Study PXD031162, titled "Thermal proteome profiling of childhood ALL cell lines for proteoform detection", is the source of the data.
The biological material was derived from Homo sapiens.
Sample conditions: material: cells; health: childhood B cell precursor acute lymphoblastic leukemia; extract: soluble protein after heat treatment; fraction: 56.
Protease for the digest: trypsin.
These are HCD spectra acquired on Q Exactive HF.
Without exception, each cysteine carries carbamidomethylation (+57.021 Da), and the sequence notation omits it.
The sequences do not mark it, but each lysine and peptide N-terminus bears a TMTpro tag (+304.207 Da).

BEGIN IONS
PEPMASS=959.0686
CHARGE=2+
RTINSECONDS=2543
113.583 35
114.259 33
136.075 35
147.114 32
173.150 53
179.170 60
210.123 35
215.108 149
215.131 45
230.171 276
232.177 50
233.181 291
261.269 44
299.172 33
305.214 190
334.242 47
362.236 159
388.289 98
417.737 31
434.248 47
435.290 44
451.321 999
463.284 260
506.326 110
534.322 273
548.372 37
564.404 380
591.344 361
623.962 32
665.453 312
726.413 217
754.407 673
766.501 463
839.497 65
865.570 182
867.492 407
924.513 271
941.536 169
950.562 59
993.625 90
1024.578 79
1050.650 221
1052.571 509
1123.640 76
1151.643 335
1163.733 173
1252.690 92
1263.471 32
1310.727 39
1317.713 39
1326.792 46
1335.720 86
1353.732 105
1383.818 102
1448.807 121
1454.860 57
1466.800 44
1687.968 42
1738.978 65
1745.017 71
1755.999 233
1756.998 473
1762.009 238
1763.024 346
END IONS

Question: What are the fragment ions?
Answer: 136.075 -> Imm-Y, 299.172 -> LGQ internal, 305.214 -> cleaved tag, 334.242 -> a1, 362.236 -> b1, 435.290 -> a2, 451.321 -> y1, 463.284 -> b2, 506.326 -> a3, 534.322 -> b3, 564.404 -> y2, 591.344 -> b4, 665.453 -> y3, 726.413 -> a5, 754.407 -> b5, 766.501 -> y4, 839.497 -> a6, 865.570 -> y5, 867.492 -> b6, 924.513 -> b7, 950.562 -> precursor-NH3++, 993.625 -> y6, 1024.578 -> a8, 1050.650 -> y7, 1052.571 -> b8, 1123.640 -> a9, 1151.643 -> b9, 1163.733 -> y8, 1252.690 -> b10, 1326.792 -> y9, 1335.720 -> b11-H2O, 1353.732 -> b11, 1383.818 -> y10, 1448.807 -> b12-H2O, 1454.860 -> y11

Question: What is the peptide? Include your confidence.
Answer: GTAGYLGQVTTIK, 99%

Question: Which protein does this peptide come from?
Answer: SUMO-activating enzyme subunit 2 (UBA2, Q9UBT2), residues 140 to 152.

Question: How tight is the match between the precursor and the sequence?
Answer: With a calculated m/z of 959.0687, the error comes to -0.1 ppm.

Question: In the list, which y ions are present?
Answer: y1, y2, y3, y4, y5, y6, y7, y8, y9, y10 and y11.